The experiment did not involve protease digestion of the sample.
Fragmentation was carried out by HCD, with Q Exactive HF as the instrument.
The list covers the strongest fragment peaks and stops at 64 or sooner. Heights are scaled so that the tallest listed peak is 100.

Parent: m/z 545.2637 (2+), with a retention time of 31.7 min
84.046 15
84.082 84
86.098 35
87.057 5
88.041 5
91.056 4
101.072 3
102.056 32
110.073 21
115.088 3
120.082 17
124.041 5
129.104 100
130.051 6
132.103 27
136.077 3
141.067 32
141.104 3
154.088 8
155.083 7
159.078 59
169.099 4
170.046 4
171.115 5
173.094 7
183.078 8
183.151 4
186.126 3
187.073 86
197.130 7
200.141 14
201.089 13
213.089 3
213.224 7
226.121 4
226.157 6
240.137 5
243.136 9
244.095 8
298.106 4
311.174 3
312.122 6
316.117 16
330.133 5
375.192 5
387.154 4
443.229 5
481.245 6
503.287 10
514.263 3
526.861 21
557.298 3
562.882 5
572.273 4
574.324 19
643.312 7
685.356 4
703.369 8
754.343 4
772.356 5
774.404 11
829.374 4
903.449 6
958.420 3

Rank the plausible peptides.
GEEAEAKNEL (0.99)

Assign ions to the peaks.
y1 = 132.103; y3 = 375.192; y4 = 503.287; y5 = 574.324; y6 = 703.369; y7 = 774.404; y8 = 903.449; b2 = 187.073; b3 = 316.117; b4 = 387.154; b8 = 829.374; b9 = 958.420; y2-H2O = 243.136; y5-NH3 = 557.298; y6-H2O = 685.356; b3-H2O = 298.106; a2 = 159.078; internal-EEA-H2O = 312.122; internal-EEA = 330.133; internal-EAKN = 443.229; E-H2O immonium = 84.046; K-NH3 immonium = 84.082; L/I immonium = 86.098; N immonium = 87.057; E immonium = 102.056

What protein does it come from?
Hormone-sensitive lipase (LIPE, Q05469), residues 919 to 928.

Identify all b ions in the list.
b2, b3, b4, b8 and b9.

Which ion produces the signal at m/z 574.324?
m/z 574.324 = y5; the last 5 residues (AKNEL), charge 1+.

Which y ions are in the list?
y1, y3, y4, y5, y6, y7 and y8.